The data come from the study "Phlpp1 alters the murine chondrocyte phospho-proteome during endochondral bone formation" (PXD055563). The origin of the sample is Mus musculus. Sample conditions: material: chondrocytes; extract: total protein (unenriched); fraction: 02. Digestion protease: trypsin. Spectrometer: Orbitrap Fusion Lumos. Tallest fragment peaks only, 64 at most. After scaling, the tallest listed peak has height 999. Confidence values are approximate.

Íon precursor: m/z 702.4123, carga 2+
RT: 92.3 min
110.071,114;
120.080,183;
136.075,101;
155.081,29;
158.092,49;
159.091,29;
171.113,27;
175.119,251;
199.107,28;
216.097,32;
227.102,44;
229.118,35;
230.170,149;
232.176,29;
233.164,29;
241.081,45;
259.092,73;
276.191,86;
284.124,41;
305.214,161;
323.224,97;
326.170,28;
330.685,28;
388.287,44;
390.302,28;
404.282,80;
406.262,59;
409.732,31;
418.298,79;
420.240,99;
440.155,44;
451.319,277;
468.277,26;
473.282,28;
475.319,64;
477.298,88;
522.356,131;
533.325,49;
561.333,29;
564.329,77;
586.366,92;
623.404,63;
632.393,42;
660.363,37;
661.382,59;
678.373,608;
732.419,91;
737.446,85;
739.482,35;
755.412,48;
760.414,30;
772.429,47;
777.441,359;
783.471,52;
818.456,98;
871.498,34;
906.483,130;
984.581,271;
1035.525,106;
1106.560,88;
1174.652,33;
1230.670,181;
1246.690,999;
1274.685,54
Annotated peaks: y1+ +R at 175.119; y5+ at 473.282; y6+ +L at 586.366; y8+ +GE at 772.429; y9+ +V at 871.498; y10+ +L at 984.581; b1+ +(+304.21)-D at 420.240; b2+ +L at 533.325; b3+ +V at 632.393; b5+ +GE at 818.456; y1-NH3+ at 158.092; tag ion at 305.214
Putative peptide: (+304.21)-DLVGELGAAVR, near certain, 99%
Mods: a TMTpro tag on the N-terminus; Formula: C55[13C]7H107N15[15N]2O19; Calculated mass: 1402.8105 Da; Precursor mass error: -0.3 ppm; Matched intensity: 19%; Cleavages seen: 6 of 10; Observed mass: 1402.810 Da
Apparently also in the isolation window: (+304.21)-TASNVEEAFINTAK(+304.21)/3 at m/z 701.72, with y1+ at 451.319; b2+ at 477.298; y2+ at 522.356; b3+ at 564.329; y3+ at 623.404; b4+ at 678.373; y4+ at 737.446; b5+ at 777.441; b6+ at 906.483; b7+ at 1035.525; b8+ at 1106.560